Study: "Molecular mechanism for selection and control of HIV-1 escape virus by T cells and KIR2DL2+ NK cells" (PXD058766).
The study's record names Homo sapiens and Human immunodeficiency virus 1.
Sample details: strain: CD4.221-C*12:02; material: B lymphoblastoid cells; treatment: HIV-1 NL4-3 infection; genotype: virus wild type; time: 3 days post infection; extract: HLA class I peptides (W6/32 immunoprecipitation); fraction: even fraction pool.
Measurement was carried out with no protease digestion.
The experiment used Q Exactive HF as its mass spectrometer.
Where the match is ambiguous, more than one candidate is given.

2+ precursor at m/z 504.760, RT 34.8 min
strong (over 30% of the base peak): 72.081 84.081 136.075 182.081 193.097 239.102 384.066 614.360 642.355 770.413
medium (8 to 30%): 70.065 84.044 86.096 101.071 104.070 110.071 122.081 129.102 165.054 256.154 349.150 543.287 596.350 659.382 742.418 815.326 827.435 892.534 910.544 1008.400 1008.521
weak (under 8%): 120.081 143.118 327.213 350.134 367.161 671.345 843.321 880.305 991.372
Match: VARESVQGY - 99%
PTMs: none | Molecular formula: C43H69N13O15 | Intensity explained: 59% | Bond coverage: 5 of 8 | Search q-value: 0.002 | Organism: Homo sapiens | Residues whose order the peaks leave open: V1-R3, E4-S5
Fragment assignments: 72.08 -> Imm-V, 84.04 -> Imm-E-18, 101.07 -> Imm-Q, 136.08 -> Imm-Y, 143.12 -> a2, 182.08 -> y1, 239.10 -> y2, 327.21 -> b3, 349.15 -> y3-18, 350.13 -> y3-17, 367.16 -> y3, 543.29 -> b5, 614.36 -> a6, 642.36 -> b6, 742.42 -> a7, 770.41 -> b7, 827.44 -> b8